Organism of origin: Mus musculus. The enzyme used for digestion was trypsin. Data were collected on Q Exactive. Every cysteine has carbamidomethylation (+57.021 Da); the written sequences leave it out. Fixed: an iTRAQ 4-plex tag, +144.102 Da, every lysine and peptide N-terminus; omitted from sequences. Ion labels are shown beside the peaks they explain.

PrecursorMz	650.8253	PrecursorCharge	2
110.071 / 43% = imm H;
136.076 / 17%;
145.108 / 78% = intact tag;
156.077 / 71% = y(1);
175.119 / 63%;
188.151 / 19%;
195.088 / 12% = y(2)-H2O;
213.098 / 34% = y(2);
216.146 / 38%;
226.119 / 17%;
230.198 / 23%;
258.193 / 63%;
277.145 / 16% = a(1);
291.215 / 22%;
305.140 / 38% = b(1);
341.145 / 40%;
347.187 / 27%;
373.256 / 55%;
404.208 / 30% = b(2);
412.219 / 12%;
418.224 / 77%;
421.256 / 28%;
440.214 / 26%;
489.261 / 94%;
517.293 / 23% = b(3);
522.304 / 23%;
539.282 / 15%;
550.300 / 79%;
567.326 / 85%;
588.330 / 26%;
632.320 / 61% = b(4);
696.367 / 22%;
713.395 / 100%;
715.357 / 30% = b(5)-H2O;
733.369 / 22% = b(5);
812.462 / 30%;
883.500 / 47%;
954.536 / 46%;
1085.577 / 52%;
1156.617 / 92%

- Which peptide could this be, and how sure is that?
  CVLDTINQGH
Certainty: 99%

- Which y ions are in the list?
  y1 and y2.

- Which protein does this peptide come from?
  Izumo sperm-egg fusion protein 1 (Izumo1, Q9D9J7), residues 233 to 242.